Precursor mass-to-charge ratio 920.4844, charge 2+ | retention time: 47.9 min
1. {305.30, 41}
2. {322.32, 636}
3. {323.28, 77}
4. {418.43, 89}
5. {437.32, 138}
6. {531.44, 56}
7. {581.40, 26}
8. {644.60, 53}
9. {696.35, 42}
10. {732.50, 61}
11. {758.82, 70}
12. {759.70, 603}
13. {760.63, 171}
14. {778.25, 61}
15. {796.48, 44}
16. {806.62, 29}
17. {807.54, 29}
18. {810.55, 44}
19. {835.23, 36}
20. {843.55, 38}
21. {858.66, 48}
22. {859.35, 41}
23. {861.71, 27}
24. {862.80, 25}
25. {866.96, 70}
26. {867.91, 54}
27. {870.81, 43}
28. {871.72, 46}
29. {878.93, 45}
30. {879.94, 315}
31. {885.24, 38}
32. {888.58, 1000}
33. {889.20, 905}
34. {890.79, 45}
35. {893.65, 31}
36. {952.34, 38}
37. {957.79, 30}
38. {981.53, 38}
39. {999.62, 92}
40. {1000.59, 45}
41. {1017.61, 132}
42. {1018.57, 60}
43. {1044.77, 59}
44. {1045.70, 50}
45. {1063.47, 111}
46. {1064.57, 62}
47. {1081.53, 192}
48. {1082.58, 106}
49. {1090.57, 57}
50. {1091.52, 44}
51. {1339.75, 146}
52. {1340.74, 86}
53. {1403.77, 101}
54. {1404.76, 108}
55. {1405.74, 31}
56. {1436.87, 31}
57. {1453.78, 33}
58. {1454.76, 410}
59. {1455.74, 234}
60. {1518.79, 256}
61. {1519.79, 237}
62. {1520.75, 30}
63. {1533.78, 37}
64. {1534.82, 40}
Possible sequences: {"(+304.21)-LLLDERPM(+15.99)DDFR": "almost certain"}
Mods: an iTRAQ 8-plex tag on the N-terminus and oxidation on M8; Matched intensity: 52%; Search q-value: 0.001; From protein: PNMA family member 8B (Pnma8b, D3ZQN3); Residues: 109-120
Fragment annotation: 322.32: y2, 437.32: y3, 796.48: y6, 1081.53: y8, 418.43: b1, 531.44: b2, 644.60: b3, 759.70: b4, 888.58: b5, 1044.77: b6, 1403.77: b9, 1518.79: b10, 305.30: y2-NH3, 778.25: y6-H2O, 1063.47: y8-H2O, 1404.76: y11-H2O, 760.63: b4 iso1, 1045.70: b6 iso1, 1082.58: y8 iso1, 1519.79: b10 iso1

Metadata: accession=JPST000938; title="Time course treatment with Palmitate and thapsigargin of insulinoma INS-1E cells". Sample organism: Rattus rattus. The sample: material: INS-1E insulinoma cells; strain: INS-1E. For digestion, trypsin was used. Instrument: LTQ Orbitrap Velos, CID. Fragment masses are of low resolution, good to about 0.5 m/z.